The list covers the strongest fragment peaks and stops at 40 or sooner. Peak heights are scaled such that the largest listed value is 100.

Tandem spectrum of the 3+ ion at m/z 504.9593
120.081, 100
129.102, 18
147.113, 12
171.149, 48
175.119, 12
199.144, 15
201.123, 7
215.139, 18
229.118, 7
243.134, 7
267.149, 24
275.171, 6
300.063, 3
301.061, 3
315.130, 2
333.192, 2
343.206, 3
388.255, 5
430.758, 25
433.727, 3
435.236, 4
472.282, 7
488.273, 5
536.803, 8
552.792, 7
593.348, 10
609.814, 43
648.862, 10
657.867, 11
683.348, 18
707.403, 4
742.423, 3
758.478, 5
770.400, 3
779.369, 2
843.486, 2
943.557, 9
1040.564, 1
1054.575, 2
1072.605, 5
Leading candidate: VVELEGQLKELGAK
Assignment confidence: 99%
Modifications: none; Molecular formula: C67H117N17O22; Calculated mass: 1511.8559 Da; Error: +0.1 ppm; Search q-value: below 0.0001; Protein: Uveal autoantigen with coiled-coil domains and ankyrin repeats (Uaca, Q8CGB3); Taxon: Mus musculus; Residues the ladder does not order: G6-Q7, L8-E10, G12-A13
Peak labels: {"129.102": "y(1)-H2O+", "147.113": "y(1)+", "171.149": "a(2)+", "199.144": "b(2)+", "201.123": "y(2)-NH3+", "275.171": "y(3)+", "315.130": "int(EGQ)", "388.255": "y(4)+", "472.282": "y(9)++", "536.803": "y(10)++", "593.348": "y(11)++", "648.862": "y(12)-H2O++", "657.867": "y(12)++", "707.403": "y(13)++", "758.478": "y(7)+", "943.557": "y(9)+", "1072.605": "y(10)+"}

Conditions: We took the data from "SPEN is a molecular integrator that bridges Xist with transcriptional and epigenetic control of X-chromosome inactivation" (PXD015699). This sample is of Mus musculus origin. Recorded for this sample: material: nuclear extract; extract: GFP-trap immunoprecipitate. The proteins were cleaved with trypsin. Instrument used: Q Exactive HF-X. Fragmentation used: HCD.